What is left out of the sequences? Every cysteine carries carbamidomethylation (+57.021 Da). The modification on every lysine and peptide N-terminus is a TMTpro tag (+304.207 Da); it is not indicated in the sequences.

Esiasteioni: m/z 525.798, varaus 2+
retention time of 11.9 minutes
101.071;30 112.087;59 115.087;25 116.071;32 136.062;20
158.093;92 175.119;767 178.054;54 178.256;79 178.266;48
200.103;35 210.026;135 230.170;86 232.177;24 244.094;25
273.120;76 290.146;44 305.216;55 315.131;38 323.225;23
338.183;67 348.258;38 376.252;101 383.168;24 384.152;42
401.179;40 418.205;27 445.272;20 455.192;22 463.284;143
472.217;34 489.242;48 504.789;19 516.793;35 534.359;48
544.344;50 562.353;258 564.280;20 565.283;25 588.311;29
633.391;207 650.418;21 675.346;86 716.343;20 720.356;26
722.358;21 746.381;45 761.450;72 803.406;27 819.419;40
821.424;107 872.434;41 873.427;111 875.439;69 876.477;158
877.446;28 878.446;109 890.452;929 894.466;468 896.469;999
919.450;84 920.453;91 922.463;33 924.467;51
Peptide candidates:
1. ASVAQDR: 99%
PTMs: only the fixed ones | Formula: C37[13C]7H76N12[15N]2O15 | Calculated monoisotopic mass: 1049.5790 Da | Matched intensity: 38% | Bond coverage: 6 of 6 | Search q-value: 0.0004 | From protein: Perilipin-4 (Plin4, O88492) | Residues: 1299-1305 | Observed mass: 1049.581 Da | Stretches of unproven order: none
Peak identities: 101.071 = immonium Q; 112.087 = immonium R-NH3; 158.093 = y1-NH3; 175.119 = y1; 273.120 = y2-NH3; 290.146 = y2; 305.216 = intact tag; 315.131 = internal-AQD; 348.258 = a1; 376.252 = b1; 401.179 = y3-NH3; 418.205 = y3; 445.272 = b2-H2O; 463.284 = b2; 472.217 = y4-NH3; 489.242 = y4; 516.793 = parent-H2O^2; 534.359 = a3; 544.344 = b3-H2O; 562.353 = b3; 588.311 = y5; 633.391 = b4; 675.346 = y6; 761.450 = b5; 876.477 = b6

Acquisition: Sample organism: Mus musculus. Conditions of this sample: material: heart. Digest: trypsin. Fragmentation was carried out by HCD, with Orbitrap Fusion Lumos as the instrument.